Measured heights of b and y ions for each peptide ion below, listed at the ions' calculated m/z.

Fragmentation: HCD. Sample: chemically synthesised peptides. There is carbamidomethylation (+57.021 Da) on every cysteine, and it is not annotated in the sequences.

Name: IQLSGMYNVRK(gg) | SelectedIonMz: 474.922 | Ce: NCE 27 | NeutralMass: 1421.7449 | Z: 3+
{242.150, 100%} (b2)
{258.666, 2%} (y3(2+))
{261.156, 13%} (y1)
{315.688, 4%} (y4(2+))
{355.234, 12%} (b3)
{397.219, 16%} (y5(2+))
{417.257, 29%} (y2)
{442.266, 3%} (b4)
{462.740, 18%} (y6(2+))
{491.250, 17%} (y7(2+))
{499.287, 10%} (b5)
{516.325, 24%} (y3)
{534.766, 35%} (y8(2+))
{581.805, 2%} (b10(2+))
{591.308, 31%} (y9(2+))
{630.368, 78%} (y4)
{793.432, 81%} (y5)
{907.434, 2%} (b8)
{924.472, 14%} (y6)
{981.493, 31%} (y7)
{1068.526, 29%} (y8)
//

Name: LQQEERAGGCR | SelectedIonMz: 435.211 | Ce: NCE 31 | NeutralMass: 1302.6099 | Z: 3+
{175.119, 13%} (y1)
{242.150, 7%} (b2)
{338.669, 10%} (y6(2+))
{403.190, 27%} (y7(2+))
{449.193, 10%} (y4)
{467.712, 14%} (y8(2+))
{520.230, 14%} (y5)
{531.741, 100%} (y9(2+))
{595.770, 50%} (y10(2+))
//

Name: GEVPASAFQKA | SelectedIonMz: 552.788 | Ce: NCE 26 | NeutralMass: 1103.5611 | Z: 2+
{187.071, 34%} (b2)
{218.150, 4%} (y2)
{286.140, 15%} (b3)
{346.208, 1%} (y3)
{383.193, 1%} (b4)
{410.222, 97%} (y8(2+))
{459.756, 16%} (y9(2+))
{493.277, 3%} (y4)
{564.314, 2%} (y5)
{651.346, 9%} (y6)
{722.383, 7%} (y7)
{819.436, 100%} (y8)
{887.426, 1%} (b9)
{918.504, 5%} (y9)
//